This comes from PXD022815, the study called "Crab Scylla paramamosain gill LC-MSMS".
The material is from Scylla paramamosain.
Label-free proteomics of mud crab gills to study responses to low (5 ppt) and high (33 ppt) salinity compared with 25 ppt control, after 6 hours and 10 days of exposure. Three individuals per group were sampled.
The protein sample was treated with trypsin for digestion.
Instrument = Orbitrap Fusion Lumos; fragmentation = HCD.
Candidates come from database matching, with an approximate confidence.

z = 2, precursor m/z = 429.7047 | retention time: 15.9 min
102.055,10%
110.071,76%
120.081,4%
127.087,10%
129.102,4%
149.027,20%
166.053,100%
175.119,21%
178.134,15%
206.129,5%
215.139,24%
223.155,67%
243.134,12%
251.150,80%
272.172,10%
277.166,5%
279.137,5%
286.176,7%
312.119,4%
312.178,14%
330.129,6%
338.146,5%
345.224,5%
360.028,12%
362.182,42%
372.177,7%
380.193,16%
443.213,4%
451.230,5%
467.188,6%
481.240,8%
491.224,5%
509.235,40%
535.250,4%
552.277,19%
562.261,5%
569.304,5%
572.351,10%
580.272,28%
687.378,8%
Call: HLEEAIM(ox) - near certain, 99%
Mods: oxidation on M7
Elemental formula: C36H59N9O13S
Theoretical neutral mass: 857.3953 Da
Precursor error: -0.5 ppm
Bond coverage: 5 of 6
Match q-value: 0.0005
Neutral mass: 857.395 Da
Cleavage: one end was not made by the enzyme
Explained peaks:
imm. E	102.055
imm. H	110.071
y1	166.053
y2-CH4SO	215.139
a2	223.155
internal LE	243.134
b2	251.150
y2	279.137
y3-CH4SO	286.176
internal EEA-H2O	312.119
internal EEA	330.129
b3-H2O	362.182
internal LEE	372.177
b3	380.193
internal LEEA	443.213
a4	481.240
b4-H2O	491.224
b4	509.235
a5	552.277
b5-H2O	562.261
b5	580.272